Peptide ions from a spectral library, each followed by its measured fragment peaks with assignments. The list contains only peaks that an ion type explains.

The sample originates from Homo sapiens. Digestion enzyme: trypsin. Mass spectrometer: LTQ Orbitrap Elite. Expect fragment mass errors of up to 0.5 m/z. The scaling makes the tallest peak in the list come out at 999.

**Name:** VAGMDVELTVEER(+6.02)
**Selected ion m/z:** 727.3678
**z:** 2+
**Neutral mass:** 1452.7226
|m/z|norm. int.|Ion|
|---:|---:|---:|
|310.1|138|y2|
|439.2|332|y3|
|456.2|92|b5-18|
|474.2|206|b5|
|538.4|333|y4|
|548.4|177|y9^2|
|555.3|63|b6-18|
|573.3|228|b6|
|639.4|682|y5|
|640.3|163|y5+i|
|752.5|512|y6|
|753.7|157|y6+i|
|797.4|67|b8-18|
|815.6|210|b8|
|816.7|62|b8+i|
|881.5|999|y7|
|882.5|301|y7+i|
|898.5|160|b9-18|
|980.6|402|y8|
|1095.6|614|y9|
|1096.6|174|y9+i|
|1226.6|71|y10|
|1283.7|333|y11|
Confidence: confident